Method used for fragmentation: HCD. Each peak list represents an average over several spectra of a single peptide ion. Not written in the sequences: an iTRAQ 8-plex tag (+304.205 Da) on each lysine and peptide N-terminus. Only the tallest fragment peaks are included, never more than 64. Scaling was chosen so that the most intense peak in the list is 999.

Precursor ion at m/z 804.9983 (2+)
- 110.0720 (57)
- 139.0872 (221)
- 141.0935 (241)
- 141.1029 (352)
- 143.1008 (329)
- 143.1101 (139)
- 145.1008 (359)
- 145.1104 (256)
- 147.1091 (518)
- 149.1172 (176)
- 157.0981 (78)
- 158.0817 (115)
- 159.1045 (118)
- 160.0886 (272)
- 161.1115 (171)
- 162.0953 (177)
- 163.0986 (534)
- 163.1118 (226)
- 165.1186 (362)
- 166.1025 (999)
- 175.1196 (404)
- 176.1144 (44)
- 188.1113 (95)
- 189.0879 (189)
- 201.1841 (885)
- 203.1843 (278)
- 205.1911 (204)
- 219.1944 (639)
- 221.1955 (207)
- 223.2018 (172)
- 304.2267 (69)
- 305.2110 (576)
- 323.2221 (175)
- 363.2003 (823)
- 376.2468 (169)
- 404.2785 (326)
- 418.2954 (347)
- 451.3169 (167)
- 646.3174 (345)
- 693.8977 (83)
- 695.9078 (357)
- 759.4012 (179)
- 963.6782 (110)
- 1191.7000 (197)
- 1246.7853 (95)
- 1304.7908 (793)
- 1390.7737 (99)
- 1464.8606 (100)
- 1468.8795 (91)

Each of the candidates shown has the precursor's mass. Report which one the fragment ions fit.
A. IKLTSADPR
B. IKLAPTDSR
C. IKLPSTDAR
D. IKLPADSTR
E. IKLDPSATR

Pick D, IKLPADSTR. Compare the matched b and y ions: 6 for A, 6 for B, 6 for C, 8 for D and 6 for E.

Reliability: high, 99%
Peak labels:
- 175.1196: y1
- 363.2003: y3
- 646.3174: y6
- 759.4012: y7
- 1191.7000: y8
- 418.2954: b1
- 963.6782: b3
- 1246.7853: b6
- 305.2110: whole tag